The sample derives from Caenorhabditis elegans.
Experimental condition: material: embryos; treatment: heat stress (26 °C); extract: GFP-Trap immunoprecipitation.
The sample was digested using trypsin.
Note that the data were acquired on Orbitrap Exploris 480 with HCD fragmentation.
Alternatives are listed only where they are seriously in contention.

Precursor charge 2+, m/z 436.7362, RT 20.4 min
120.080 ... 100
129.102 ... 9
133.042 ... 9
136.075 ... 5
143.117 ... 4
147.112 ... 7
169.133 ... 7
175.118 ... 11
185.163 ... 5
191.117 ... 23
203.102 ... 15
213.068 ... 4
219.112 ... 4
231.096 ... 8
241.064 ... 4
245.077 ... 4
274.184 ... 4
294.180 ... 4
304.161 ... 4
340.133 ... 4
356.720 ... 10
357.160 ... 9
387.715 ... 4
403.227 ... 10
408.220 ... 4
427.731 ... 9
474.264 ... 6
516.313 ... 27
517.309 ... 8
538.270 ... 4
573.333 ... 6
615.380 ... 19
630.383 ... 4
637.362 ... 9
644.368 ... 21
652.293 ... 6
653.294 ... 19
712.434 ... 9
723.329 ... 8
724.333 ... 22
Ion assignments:
a1	133.042
y1	175.118
y2	304.161
y6 2+	356.720
b3	357.160
y3	403.227
parent-H2O 2+	427.731
y4	516.313
y5	615.380
y6	712.434
Putative peptide: C(cam)PVLVER (firm)
Formula: C37H65N11O11S | Calculated monoisotopic mass: 871.4586 Da | Error: -0.8 ppm | Explained intensity: 26% | Cleavages seen: 6 of 6 | Source protein: Golgi-specific brefeldin A-resistance guanine nucleotide exchange factor 1 homolog (gbf-1, G5EGS5) | Residues: 1162-1168 | Taxon: Caenorhabditis elegans | Precursor neutral mass: 871.458 Da | Order not shown by the fragments: none